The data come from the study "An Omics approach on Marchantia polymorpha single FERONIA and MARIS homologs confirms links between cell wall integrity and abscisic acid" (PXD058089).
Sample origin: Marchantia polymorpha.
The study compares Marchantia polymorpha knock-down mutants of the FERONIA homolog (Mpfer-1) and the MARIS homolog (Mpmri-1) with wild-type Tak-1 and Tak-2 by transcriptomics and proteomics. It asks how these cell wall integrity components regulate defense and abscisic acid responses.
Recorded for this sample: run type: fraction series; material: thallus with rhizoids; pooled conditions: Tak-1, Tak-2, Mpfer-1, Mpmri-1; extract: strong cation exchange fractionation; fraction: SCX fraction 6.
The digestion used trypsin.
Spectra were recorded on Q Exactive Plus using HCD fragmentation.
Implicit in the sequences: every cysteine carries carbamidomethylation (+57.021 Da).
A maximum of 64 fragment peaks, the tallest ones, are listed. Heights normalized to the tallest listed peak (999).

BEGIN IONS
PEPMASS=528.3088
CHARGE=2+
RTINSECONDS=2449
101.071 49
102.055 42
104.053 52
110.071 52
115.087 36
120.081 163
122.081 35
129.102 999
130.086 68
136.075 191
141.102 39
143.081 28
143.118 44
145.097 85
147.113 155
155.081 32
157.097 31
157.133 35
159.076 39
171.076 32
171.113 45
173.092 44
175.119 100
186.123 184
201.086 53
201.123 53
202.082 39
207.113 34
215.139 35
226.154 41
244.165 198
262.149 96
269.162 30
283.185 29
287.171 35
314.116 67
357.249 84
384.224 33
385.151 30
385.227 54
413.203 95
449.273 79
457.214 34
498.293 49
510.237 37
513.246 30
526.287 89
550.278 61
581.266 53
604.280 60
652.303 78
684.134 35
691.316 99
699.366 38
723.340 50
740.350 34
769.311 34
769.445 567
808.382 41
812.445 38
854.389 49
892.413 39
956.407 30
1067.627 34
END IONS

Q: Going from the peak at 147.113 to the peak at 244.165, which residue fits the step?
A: The residue mass of proline (P) is 97.053, which matches the gap of 97.052.

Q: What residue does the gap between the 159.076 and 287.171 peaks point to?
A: A gap of 128.095 fits lysine (K), residue mass 128.095.

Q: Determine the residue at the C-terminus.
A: K, lysine.

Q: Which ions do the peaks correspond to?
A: y_1-H2O at 129.102, y_1-NH3 at 130.086, y_1 at 147.113, b_2 at 159.076, y_2-H2O at 226.154, y_2 at 244.165, b_3-H2O at 269.162, b_3 at 287.171, y_3 at 357.249, b_4 at 384.224, y_7^2 at 385.227, int. PSLD at 413.203, y_8^2 at 449.273, int. PSLDL at 526.287, b_7 at 699.366, y_7 at 769.445, b_8 at 812.445

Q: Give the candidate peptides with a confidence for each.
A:
#1 TGKPSLDLPK, 99%

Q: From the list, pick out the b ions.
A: b2, b3, b4, b7 and b8.